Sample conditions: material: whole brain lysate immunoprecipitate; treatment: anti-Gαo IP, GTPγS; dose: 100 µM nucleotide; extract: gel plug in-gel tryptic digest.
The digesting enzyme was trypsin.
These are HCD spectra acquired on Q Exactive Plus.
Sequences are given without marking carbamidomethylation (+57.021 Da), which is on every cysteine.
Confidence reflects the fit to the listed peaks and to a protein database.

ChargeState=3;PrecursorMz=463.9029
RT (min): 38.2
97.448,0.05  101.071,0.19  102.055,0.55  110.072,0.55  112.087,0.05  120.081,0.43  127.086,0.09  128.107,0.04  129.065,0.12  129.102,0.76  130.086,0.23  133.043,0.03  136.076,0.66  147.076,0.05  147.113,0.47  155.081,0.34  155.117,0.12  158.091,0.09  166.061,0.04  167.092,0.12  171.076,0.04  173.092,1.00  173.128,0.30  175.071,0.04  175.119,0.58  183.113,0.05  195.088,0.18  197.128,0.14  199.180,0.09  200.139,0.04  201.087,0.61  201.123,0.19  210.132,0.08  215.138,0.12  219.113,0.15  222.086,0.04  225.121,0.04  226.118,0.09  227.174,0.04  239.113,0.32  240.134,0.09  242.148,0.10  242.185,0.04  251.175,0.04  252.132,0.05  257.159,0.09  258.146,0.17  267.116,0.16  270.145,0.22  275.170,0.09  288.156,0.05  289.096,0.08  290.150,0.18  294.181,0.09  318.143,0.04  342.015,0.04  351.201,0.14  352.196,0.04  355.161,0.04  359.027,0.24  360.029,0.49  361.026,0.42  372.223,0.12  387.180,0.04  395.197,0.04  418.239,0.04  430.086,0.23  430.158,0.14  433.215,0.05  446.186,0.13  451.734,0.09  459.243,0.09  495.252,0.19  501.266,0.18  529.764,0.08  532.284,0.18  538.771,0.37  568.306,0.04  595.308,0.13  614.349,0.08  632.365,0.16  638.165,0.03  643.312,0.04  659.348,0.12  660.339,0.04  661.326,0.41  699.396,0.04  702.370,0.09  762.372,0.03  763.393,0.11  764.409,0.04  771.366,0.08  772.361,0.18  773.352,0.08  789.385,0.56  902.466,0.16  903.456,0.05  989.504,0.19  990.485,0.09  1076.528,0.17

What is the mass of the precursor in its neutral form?
Mass (neutral) 1388.687 Da, computed as (m/z − 1.00728) × 3.

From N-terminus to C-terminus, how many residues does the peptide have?
The peptide is 12 residues long.

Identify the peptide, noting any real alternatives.
AEISSIQENKDR, 0.99

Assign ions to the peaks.
* 173.09 = a2
* 201.09 = b2
* 175.12 = y1
* 789.39 = y6
* 102.06 = imm E
* 661.33 = y5
* 538.77 = y9^2+
* 270.15 = internal ISS-H2O
* 495.25 = y8^2+
* 989.50 = y8
* 101.07 = imm Q
* 772.36 = y6-NH3
* 532.28 = y4
* 290.15 = y2
* 1076.53 = y9
* 902.47 = y7
* 595.31 = y10^2+
* 158.09 = y1-NH3
* 451.73 = y7^2+
* 529.76 = y9-H2O^2+
* 771.37 = y6-H2O
* 112.09 = imm R-NH3
* 288.16 = internal ISS
* 395.20 = y6^2+
* 418.24 = y3
* 643.31 = y5-H2O

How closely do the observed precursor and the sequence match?
Taking 463.9038 as the calculated m/z, the error equals -1.9 ppm.